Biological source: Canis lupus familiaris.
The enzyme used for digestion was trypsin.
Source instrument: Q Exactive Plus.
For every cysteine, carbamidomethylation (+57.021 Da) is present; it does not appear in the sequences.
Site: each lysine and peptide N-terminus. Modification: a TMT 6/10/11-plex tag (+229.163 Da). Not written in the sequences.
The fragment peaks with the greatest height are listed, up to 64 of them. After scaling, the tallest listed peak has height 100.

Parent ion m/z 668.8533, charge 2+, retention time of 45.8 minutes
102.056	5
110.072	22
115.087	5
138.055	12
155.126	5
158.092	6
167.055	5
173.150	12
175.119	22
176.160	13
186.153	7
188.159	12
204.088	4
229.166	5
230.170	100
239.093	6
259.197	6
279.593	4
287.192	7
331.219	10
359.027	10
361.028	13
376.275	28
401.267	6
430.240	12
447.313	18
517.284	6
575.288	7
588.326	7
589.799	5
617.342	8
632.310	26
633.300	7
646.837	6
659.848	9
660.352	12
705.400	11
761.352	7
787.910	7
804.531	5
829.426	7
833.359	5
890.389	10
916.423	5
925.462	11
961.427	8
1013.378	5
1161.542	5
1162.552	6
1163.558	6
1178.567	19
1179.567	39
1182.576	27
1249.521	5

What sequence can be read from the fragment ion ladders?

The 2+ precursor at m/z 668.8533 corresponds to a neutral mass of 1335.692 Da.

Here is the y series, read from the C-terminus and starting from water plus a proton (19.018):
y1 376.275: +357.257 = K(+229.16)
y2 447.313: +71.038 = A
y4 705.400: +258.087 = a mass that would fit E + E
Between the last y ion and the whole peptide (MH+): 631.30 = residues not identified by this step

Here is the b series, read from the N-terminus and starting from a proton (1.007):
b1 287.192: +286.185 = G with the terminal +229.16
b3 517.284: +230.092 = a mass that would fit E + T, or M + V
b4 632.310: +115.026 = D
b5 761.352: +129.042 = E
b6 890.389: +129.037 = E
b7 961.427: +71.038 = A
Step from the final b ion to the whole peptide (MH+ - H2O): 357.26 = K(+229.16)

Sequence with mass gaps: G{230.092}DEEAK.

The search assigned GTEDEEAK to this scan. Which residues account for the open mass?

230.092 Da is TE, whose residues add up to 230.090.
Total: 1335.692 Da calculated, 1335.692 Da from the precursor.

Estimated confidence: 99%
Ion assignments:
- 102.056: E immonium
- 230.170: tag ion
- 259.197: a1
- 287.192: b1
- 376.275: y1
- 447.313: y2
- 517.284: b3
- 632.310: b4
- 659.848: parent-H2O^2
- 660.352: parent-H2O^2 isotope
- 705.400: y4
- 761.352: b5
- 890.389: b6
- 961.427: b7